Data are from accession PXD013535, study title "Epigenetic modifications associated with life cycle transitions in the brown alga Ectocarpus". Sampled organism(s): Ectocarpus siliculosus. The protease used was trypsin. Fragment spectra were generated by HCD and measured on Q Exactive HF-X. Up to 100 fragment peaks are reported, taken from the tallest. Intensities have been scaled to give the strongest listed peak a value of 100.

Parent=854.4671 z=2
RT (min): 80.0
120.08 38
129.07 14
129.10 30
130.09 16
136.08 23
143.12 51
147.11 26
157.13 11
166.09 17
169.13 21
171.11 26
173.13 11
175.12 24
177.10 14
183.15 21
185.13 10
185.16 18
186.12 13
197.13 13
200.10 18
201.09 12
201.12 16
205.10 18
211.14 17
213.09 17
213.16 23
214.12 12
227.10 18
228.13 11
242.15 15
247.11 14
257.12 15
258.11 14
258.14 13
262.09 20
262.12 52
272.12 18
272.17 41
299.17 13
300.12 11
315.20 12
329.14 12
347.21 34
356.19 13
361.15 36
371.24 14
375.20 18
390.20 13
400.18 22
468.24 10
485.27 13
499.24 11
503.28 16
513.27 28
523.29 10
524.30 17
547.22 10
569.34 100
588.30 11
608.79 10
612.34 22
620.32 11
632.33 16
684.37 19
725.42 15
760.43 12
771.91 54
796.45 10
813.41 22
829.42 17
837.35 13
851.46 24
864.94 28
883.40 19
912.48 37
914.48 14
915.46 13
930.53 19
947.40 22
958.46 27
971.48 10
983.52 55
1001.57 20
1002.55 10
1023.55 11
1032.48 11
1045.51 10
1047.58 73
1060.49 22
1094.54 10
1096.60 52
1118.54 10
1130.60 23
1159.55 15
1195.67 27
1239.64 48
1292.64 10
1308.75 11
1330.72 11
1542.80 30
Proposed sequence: GAAEALVLAVEDPTVPR
Match probability: 0.99
PTMs: none
Monoisotopic mass: 1706.9203 Da
Matched intensity: 28%
Bonds covered: 14 of 16
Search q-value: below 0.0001
From protein: DUF1995 domain-containing protein (Esi_0006_0071, D8LQF1)
Measured neutral mass: 1706.920 Da
Assigned peaks: 129.07 b2 | 175.12 y1 | 200.10 b3 | 272.12 int. AAE | 272.17 y2 | 329.14 b4 | 371.24 y3 | 400.18 b5 | 485.27 a6 | 513.27 b6 | 569.34 y5 | 612.34 b7 | 684.37 y6 | 725.42 b8 | 796.45 b9 | 813.41 y7 | 912.48 y8 | 983.52 y9 | 1096.60 y10 | 1195.67 y11 | 1308.75 y12
Likely interfering peptide: EHSFFGGQGIVGAQVPVGTGLAFASK/3 at m/z 854.44, with 147.11 y1 | 851.46 y9 | 947.40 b9 | 1047.58 y11 | 1060.49 b10 | 1159.55 b11